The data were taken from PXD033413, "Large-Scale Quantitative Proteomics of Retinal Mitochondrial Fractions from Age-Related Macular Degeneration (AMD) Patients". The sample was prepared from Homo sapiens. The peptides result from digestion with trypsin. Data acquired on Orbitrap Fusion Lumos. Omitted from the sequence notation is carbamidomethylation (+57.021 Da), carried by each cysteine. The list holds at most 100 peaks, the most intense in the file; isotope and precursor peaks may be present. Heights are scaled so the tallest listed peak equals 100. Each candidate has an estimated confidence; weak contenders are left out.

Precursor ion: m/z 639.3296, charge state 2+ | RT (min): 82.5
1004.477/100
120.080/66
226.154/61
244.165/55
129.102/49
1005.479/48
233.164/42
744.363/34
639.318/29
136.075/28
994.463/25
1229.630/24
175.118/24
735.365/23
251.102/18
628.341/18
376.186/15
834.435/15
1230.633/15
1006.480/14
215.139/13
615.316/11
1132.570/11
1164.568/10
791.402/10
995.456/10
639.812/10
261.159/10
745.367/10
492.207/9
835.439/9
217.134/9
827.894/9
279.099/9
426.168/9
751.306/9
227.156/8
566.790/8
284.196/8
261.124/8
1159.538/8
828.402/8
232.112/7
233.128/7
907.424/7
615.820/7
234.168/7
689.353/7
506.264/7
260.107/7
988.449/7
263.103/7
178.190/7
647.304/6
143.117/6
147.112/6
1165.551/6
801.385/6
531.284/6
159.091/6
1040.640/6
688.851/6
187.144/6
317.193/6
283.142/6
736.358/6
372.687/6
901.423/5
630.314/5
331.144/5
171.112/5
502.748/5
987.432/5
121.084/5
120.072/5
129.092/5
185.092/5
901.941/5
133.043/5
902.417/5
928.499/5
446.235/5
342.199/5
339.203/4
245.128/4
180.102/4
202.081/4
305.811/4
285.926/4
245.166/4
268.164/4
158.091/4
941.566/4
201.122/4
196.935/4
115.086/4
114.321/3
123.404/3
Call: LGICVTQFDPK, confident, 99%
Elemental formula: C57H92N14O17S | Calculated monoisotopic mass: 1276.6486 Da | Cleavages seen: 8 of 10 | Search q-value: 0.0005 | From protein: Selenocysteine-specific elongation factor (EEFSEC, P57772) | Protein positions: 286-296 | Organism: Homo sapiens | Stretches of unproven order: T6-Q7, F8-D9
Fragment matches:
147.112: y1 +K
244.165: y2 +P
506.264: y4 +FD
735.365: y6 +TQ
834.435: y7 +V
994.463: y8 +C
1164.568: y10 +GI
171.112: b2 +LG
284.196: b3 +I
129.102: y1-H2O
226.154: y2-H2O
143.117: a2
331.144: internal GIC
492.207: internal TQFD
120.080: F immonium
133.043: C(cam) immonium
121.084: F immonium isotope
227.156: y2-H2O isotope
245.166: y2 isotope
835.439: y7 isotope
Likely interfering peptide: LFDYFPKPYPNSEAAR (3+), giving y1 175.118, b2 261.159, y3 317.193, b3 376.186, y4 446.235, y6 647.304, y7 744.363, y8 907.424, y9 1004.477, y10 1132.570, y11 1229.630